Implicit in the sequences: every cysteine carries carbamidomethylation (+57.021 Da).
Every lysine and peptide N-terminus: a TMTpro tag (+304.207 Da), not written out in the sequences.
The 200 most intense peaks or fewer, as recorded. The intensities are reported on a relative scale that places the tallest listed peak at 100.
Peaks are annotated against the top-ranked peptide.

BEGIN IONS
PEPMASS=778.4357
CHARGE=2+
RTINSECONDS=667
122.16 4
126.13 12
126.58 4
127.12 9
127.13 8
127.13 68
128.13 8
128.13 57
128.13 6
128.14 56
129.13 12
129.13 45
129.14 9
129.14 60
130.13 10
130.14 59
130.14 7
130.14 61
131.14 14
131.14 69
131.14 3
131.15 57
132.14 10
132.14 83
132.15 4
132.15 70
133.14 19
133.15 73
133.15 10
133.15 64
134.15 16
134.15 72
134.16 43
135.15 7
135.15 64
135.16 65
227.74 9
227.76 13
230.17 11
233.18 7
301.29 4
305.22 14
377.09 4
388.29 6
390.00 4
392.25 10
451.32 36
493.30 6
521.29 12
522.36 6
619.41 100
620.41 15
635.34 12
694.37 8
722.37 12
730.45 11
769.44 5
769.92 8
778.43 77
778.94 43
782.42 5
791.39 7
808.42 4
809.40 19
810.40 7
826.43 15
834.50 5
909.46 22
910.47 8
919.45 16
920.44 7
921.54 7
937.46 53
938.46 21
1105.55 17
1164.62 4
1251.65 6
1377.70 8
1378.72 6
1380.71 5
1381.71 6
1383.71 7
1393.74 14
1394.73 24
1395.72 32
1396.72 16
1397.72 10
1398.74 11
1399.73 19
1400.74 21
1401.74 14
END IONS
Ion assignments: 451.32 y1 +K, 522.36 y2 +A, 619.41 y3 +P, 834.50 y5 +SQ, 921.54 y6 +S, 1164.62 y8 +EN, 392.25 b1 +S, 521.29 b2 +E, 635.34 b3 +N, 722.37 b4 +S, 809.40 b5 +S, 937.46 b6 +Q, 1105.55 b8 +PA, 730.45 y4-NH3, 791.39 b5-H2O, 919.45 b6-H2O, 493.30 a2, 694.37 a4, 909.46 a6, 769.44 parent-H2O++, 769.92 parent-NH3++, 778.43 parent++, 305.22 intact tag, 126.13 reporter ion, 127.12 reporter ion, 127.13 reporter ion, 127.13 reporter ion, 128.13 reporter ion, 128.13 reporter ion, 128.13 reporter ion, 128.14 reporter ion, 129.13 reporter ion, 129.13 reporter ion, 129.14 reporter ion, 129.14 reporter ion, 130.13 reporter ion, 130.14 reporter ion, 130.14 reporter ion, 130.14 reporter ion, 131.14 reporter ion, 131.14 reporter ion, 131.14 reporter ion, 131.15 reporter ion, 132.14 reporter ion, 132.14 reporter ion, 132.15 reporter ion, 132.15 reporter ion, 133.14 reporter ion, 133.15 reporter ion, 133.15 reporter ion, 133.15 reporter ion, 134.15 reporter ion, 134.15 reporter ion, 134.16 reporter ion, 135.15 reporter ion, 135.15 reporter ion, 135.16 reporter ion, 620.41 y3 13C, 778.94 parent++ 13C, 810.40 b5 13C, 910.47 a6 13C, 920.44 b6-H2O 13C, 938.46 b6 13C
Peptide: SENSSQPAK
Posterior probability: 0.99
Modified residues: only the fixed ones; Chemical formula: C53[13C]14H112N14[15N]4O23; Explained intensity: 86%; Backbone bonds with an ion: 8 of 8; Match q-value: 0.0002; Neutral mass: 1554.857 Da; Residues the ladder does not order: none

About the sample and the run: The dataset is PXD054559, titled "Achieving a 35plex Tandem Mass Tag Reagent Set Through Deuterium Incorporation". The sample was prepared from Homo sapiens. Experimental condition: material: cells. The peptides result from digestion with trypsin. These are HCD spectra.